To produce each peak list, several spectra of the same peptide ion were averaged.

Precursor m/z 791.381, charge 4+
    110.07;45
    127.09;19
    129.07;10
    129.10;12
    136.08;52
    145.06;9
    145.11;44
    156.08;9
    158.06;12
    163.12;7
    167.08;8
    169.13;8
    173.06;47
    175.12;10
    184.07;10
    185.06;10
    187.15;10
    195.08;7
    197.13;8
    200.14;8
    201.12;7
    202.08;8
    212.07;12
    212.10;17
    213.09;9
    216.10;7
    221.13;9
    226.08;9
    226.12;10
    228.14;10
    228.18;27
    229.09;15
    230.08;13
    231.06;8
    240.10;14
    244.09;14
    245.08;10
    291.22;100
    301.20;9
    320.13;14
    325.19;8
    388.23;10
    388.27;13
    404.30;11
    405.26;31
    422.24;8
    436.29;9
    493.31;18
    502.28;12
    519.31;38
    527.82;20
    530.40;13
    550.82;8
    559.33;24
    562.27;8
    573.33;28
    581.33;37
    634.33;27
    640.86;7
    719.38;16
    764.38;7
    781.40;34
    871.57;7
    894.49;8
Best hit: (itraq4)-IK(itraq4)LNNNC(cam)YEQDDDEQTLFDNNK(itraq4) [high, 99%]
Modifications: an iTRAQ 4-plex tag on the N-terminus, an iTRAQ 4-plex tag on K2, carbamidomethylation on C7 and an iTRAQ 4-plex tag on K22; Elemental formula: C125[13C]9H208N35[15N]3O48S; Bonds covered: 11 of 21; Residues the ladder does not order: I1-K2, L3-N5, Y8-E9, Q10-T16
Fragment ions:
imm. Y	136.08
intact tag	145.11
y_1	291.22
y_2-NH3	388.23
y_2	405.26
b_5 2+	436.29
b_6 2+	493.31
y_3-NH3	502.28
y_3	519.31
b_2	530.40
b_7 2+	573.33
y_4	634.33
b_9 2+	719.38
y_5-NH3	764.38
y_5	781.40
b_5	871.57
y_6	894.49

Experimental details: The sample under study is from Plasmodium falciparum. Ion dissociation was performed by HCD.